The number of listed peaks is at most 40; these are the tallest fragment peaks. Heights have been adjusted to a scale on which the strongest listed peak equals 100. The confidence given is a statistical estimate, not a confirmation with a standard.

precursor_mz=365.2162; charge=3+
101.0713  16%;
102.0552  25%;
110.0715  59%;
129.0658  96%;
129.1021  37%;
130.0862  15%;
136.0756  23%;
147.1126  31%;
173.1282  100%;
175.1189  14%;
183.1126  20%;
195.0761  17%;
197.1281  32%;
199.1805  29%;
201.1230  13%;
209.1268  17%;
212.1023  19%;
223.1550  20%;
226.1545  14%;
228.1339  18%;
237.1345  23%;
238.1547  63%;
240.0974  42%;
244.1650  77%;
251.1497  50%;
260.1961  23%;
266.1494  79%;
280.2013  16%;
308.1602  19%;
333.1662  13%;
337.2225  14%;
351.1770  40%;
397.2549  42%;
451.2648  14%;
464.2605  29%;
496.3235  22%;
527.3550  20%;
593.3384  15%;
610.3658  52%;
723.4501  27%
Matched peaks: 147.1126 [y1 +K], 260.1961 [y2 +L], 397.2549 [y3 +H], 496.3235 [y4 +V], 610.3658 [y5 +N], 723.4501 [y6 +L], 129.1021 [y1-H2O], 130.0862 [y1-NH3], 593.3384 [y5-NH3], 240.0974 [b2-H2O], 102.0552 [a1], 351.1770 [int NVH], 464.2605 [int LNVH], 101.0713 [imm Q], 110.0715 [imm H]
Ranking:
  EQILNVHLK (0.99)
Modifications: none
Molecular formula: C49H84N14O14
Intensity explained: 37%
Bond coverage: 6 of 8
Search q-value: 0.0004
Order taken from the database: E1-I3

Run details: The analysed material came from Methylomonas sp. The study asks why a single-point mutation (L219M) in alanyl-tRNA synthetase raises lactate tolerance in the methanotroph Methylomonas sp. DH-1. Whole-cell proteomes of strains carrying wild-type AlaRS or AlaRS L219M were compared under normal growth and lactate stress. Proteolysis: trypsin. Recorded with HCD fragmentation (instrument: Q Exactive Plus).